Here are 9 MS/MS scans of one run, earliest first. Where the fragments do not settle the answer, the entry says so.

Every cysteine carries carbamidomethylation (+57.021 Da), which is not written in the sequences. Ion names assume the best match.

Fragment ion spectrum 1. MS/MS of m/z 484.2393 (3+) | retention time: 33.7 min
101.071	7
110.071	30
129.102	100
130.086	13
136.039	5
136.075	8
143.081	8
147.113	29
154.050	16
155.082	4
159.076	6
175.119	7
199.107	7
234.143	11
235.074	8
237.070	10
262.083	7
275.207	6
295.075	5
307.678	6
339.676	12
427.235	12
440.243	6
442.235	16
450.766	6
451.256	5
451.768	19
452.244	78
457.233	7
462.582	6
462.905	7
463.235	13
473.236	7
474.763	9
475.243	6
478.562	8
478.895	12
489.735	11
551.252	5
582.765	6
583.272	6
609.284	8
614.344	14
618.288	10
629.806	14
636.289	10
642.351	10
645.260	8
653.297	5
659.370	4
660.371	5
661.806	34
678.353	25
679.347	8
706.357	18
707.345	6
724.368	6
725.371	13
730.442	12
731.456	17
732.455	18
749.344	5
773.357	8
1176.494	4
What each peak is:
110.071	immonium H
129.102	y1-H2O
130.086	y1-NH3
136.075	immonium Y
147.113	y1
199.107	b2-NH3
234.143	y2
307.678	y6-CH4SO++
339.676	y6++
462.905	precursor-CH4SO+++
473.236	b5
478.562	precursor-NH3+++
478.895	precursor-NH3+++ 13C
489.735	y8++
582.765	y10++
583.272	y10++ 13C
609.284	b11++
618.288	y11++
629.806	y12-CH4SO++
636.289	b6
653.297	y12-NH3++
661.806	y12++
678.353	y6
773.357	b7
Match: KSAADYHPM(ox)TVSK (prob. 0.99)
Formula: C62H99N17O21S | Theoretical neutral mass: 1449.6922 Da | Intensity explained: 48% | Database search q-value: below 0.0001 | Protein match: Alpha-2-macroglobulin domain-containing protein (DWX27_01035, A0AAQ0LW25) | Precursor neutral mass: 1449.696 Da

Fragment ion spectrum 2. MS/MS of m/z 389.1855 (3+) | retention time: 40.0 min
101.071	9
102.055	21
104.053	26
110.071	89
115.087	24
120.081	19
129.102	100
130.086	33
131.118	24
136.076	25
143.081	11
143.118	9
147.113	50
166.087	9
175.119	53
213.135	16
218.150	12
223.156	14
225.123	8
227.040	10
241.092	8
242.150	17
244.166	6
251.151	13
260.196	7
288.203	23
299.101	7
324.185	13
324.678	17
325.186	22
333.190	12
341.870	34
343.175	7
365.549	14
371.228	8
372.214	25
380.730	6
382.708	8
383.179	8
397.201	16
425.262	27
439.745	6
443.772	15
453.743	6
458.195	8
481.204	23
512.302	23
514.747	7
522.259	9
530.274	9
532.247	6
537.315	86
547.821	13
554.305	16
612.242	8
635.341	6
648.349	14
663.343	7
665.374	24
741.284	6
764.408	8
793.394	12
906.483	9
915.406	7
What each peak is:
102.055	immonium E
104.053	immonium M
110.071	immonium H
175.119	y1
213.135	y3++
223.156	a2
251.151	b2
288.203	y2
343.175	y5++
383.179	precursor-H2O+++
425.262	y3
481.204	b4
514.747	y8++
554.305	y4
612.242	b5
741.284	b6
915.406	y7
Match: HLDDMEHIR (prob. 0.99)
Formula: C48H76N16O16S | Theoretical neutral mass: 1164.5346 Da | Intensity explained: 31% | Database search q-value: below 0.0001 | Precursor neutral mass: 1164.535 Da

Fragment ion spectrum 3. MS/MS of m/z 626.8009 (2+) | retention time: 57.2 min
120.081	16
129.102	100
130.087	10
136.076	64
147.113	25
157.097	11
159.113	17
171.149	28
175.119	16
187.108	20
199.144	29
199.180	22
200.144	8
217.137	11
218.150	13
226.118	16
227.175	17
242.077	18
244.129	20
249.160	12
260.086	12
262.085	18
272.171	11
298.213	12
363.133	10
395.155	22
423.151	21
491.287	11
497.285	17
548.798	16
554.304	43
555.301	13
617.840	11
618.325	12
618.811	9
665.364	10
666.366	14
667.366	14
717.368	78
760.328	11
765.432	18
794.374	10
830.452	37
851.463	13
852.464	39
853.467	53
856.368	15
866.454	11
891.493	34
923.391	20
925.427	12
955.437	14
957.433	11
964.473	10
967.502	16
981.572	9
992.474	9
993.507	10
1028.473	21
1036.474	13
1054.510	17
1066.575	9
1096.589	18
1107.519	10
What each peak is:
136.076	immonium Y
175.119	y1
226.118	int PGA
242.077	b3-H2O
260.086	b3
272.171	y2
395.155	a4
423.151	b4
497.285	y5
554.304	y6
717.368	y7
830.452	y8
993.507	y9
Match: DSGYIYGPGAPR (prob. 0.99)
Formula: C56H81N15O18 | Theoretical neutral mass: 1251.5884 Da | Intensity explained: 29% | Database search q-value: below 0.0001 | Precursor neutral mass: 1251.587 Da

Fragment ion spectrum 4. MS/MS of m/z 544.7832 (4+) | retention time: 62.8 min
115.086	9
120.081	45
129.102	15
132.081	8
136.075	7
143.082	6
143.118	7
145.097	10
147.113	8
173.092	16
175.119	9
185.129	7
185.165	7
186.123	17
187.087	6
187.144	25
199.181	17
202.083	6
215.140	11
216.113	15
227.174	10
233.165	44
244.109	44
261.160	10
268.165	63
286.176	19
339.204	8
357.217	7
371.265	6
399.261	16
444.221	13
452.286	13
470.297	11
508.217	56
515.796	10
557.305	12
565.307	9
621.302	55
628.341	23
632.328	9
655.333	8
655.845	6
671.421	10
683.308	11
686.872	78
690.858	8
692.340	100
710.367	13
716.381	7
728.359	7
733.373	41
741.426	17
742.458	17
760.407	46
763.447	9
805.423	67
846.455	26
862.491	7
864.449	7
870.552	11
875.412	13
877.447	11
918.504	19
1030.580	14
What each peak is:
115.086	a2
120.081	immonium F
129.102	y1-H2O
143.082	b2
147.113	y1
655.333	y12++
683.308	b8
690.858	y13++
763.447	y6
Match: AASSHTGAIASSDSAVEALFRK (prob. 0.90)
Formula: C92H150N28O33 | Theoretical neutral mass: 2175.0920 Da | Intensity explained: 10% | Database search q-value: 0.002 | Precursor neutral mass: 2175.104 Da
Further peaks fit a co-eluting peptide: IFGGEVCKAGNIIVR [z=3] - y1 175.119, b2 261.160, y6 671.421, y7 742.458, y8 870.552, y9 1030.580

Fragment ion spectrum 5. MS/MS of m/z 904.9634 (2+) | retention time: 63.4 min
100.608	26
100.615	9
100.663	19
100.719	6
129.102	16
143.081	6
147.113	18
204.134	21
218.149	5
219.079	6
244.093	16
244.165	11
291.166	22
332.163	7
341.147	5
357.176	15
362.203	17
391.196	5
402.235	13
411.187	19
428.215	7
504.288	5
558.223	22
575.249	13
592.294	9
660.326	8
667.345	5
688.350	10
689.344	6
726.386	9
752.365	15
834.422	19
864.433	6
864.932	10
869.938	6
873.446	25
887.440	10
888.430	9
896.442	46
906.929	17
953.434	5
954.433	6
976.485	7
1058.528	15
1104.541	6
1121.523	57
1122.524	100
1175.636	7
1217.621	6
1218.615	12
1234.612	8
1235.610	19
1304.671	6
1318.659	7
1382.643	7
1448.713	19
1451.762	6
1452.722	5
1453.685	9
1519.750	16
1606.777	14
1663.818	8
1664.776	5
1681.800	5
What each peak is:
129.102	y1-H2O
143.081	b2
147.113	y1
204.134	y2
291.166	y3
341.147	b4-H2O
362.203	y4
592.294	y6
834.422	y8
896.442	precursor-NH3++
1217.621	b11
1318.659	b12
Match: AASEFEALRLETEASGK (prob. 0.90)
Formula: C77H125N21O29 | Theoretical neutral mass: 1807.8952 Da | Intensity explained: 22% | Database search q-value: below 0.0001 | Precursor neutral mass: 1807.912 Da
Further peaks fit a co-eluting peptide: QDIAM(ox)LPAGNDYSQAAK [z=2] - y2 218.149, b2 244.093, b3 357.176, b4 428.215, b5 575.249, y6 667.345, y9 953.434, y11 1121.523, y12 1234.612

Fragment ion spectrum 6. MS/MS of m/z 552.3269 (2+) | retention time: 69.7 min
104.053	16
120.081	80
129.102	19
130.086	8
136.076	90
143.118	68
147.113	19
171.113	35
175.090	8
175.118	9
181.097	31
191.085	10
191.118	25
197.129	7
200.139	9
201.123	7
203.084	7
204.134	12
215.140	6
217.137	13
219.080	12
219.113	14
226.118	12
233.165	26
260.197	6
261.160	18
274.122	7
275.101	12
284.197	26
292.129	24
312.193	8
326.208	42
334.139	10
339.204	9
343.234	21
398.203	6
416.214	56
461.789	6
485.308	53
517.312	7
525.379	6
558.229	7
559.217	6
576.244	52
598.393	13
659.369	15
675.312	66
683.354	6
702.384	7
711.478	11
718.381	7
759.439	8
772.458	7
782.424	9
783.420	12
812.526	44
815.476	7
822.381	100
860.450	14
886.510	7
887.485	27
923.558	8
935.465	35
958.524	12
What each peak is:
129.102	y1-H2O
130.086	y1-NH3
136.076	immonium Y
147.113	y1
260.197	y2
274.122	b2-H2O
275.101	b2-NH3
292.129	b2
339.204	int LPQ
461.789	y8-H2O++
485.308	y4
598.393	y5
711.478	y6
812.526	y7
923.558	y8-NH3
Match: YQTLLPQIK (prob. 0.99)
Formula: C52H86N12O14 | Theoretical neutral mass: 1102.6386 Da | Intensity explained: 25% | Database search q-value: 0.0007 | Precursor neutral mass: 1102.639 Da
Further peaks fit a co-eluting peptide: GIIFVCPDGK [z=2] - b2 171.113, y2 204.134, b3 284.197, y4 416.214, y5 576.244, y6 675.312, y7 822.381, y8 935.465

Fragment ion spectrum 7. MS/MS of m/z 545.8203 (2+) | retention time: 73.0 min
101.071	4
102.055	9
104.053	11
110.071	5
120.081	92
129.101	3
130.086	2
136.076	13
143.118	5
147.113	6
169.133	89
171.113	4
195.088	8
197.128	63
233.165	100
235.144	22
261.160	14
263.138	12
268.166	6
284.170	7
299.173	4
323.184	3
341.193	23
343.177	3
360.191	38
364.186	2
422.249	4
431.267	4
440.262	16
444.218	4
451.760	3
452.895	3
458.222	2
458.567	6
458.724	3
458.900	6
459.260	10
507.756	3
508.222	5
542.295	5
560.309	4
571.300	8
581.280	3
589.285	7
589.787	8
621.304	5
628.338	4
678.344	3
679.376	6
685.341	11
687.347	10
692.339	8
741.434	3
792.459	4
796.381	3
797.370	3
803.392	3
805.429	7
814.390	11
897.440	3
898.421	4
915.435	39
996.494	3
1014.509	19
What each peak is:
101.071	immonium Q
120.081	immonium F
129.101	y1-H2O
130.086	y1-NH3
143.118	a2
147.113	y1
171.113	b2
299.173	b3
451.760	y8-H2O++
679.376	y6
792.459	y7
Match: GLQIASVFQK (prob. 0.40); alternatively something else (prob. 0.60)
Precursor neutral mass: 1089.626 Da
Further peaks fit a co-eluting peptide: FIPVYVTENMVGHK [z=3] - b2 261.160, y2 284.170, y3 341.193, y4 440.262, y5 571.300, y6 685.341, y7 814.390, y8 915.435, y9 1014.509

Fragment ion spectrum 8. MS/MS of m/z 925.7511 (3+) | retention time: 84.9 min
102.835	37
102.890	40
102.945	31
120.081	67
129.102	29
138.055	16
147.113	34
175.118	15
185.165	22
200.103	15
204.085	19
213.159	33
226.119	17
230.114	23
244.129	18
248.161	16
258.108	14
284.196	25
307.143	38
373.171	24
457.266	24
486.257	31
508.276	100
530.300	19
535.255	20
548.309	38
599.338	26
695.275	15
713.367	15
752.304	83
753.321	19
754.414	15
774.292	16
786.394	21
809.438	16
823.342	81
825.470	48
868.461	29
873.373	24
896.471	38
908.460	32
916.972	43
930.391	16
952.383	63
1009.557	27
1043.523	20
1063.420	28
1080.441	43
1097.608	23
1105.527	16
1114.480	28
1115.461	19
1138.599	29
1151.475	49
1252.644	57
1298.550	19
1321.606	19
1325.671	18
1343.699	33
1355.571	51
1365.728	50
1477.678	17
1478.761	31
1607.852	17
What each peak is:
120.081	immonium F
129.102	y1-H2O
147.113	y1
185.165	a2
200.103	int AQ
213.159	b2
230.114	int QE-CO
258.108	int QE
284.196	b3
307.143	y2
530.300	b5-H2O
535.255	y4
548.309	b5
695.275	y5
752.304	y6
823.342	y7
952.383	y8
1063.420	y9-NH3
1080.441	y9
1105.527	b11
1114.480	y21++
1151.475	y10
1298.550	y11
1321.606	b13
1355.571	y12
1477.678	b15
Match: LVAYTPGCGSVSEVGFAQEAGCDLCK (prob. 0.99)
Formula: C117H183N31O41S3 | Theoretical neutral mass: 2774.2350 Da | Intensity explained: 45% | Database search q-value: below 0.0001 | Precursor neutral mass: 2774.231 Da
Further peaks fit a co-eluting peptide: DKEILNELSSTLPYTK [z=2] - b2 244.129, y2 248.161, b3 373.171, b4 486.257, y4 508.276, b5 599.338, y7 809.438, y8 896.471, y9 1009.557, y10 1138.599, y11 1252.644, b12 1343.699, y12 1365.728, y14 1607.852

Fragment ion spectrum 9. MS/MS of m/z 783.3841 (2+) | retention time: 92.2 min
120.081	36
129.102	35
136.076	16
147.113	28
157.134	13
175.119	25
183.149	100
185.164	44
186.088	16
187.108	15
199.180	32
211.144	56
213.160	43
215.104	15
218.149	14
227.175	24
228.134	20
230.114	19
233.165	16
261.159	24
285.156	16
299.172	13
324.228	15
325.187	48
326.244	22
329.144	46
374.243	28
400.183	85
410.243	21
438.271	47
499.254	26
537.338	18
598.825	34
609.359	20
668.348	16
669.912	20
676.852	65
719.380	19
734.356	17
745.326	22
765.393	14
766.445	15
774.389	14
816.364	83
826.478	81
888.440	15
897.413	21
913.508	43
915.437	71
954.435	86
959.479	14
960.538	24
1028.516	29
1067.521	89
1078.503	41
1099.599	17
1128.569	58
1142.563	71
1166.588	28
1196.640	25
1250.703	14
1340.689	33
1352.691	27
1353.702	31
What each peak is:
129.102	y1-H2O
136.076	immonium Y
147.113	y1
187.108	a2
215.104	b2
218.149	y2
285.156	int VNA
329.144	b3
400.183	b4
499.254	b5
734.356	y6
774.389	precursor-H2O++
897.413	y7
954.435	y8
1067.521	y9
1166.588	y10
Match: DVNAVLGYMEQQAK (prob. 0.99)
Formula: C67H108N18O23S | Theoretical neutral mass: 1564.7555 Da | Intensity explained: 26% | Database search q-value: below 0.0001 | Precursor neutral mass: 1564.754 Da
Further peaks fit a co-eluting peptide: LLSGPWSPQIELAR [z=2] - y1 175.119, b2 227.175, y7 826.478, y8 913.508, y10 1196.640, y12 1340.689

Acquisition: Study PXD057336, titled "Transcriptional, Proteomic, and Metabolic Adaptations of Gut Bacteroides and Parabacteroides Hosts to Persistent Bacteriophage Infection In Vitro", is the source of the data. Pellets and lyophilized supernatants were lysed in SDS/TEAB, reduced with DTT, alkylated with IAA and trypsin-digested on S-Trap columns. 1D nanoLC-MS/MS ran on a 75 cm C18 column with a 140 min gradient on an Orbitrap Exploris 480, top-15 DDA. Digestion was done with trypsin. MS instrument: Orbitrap Exploris 480 | fragmentation: HCD.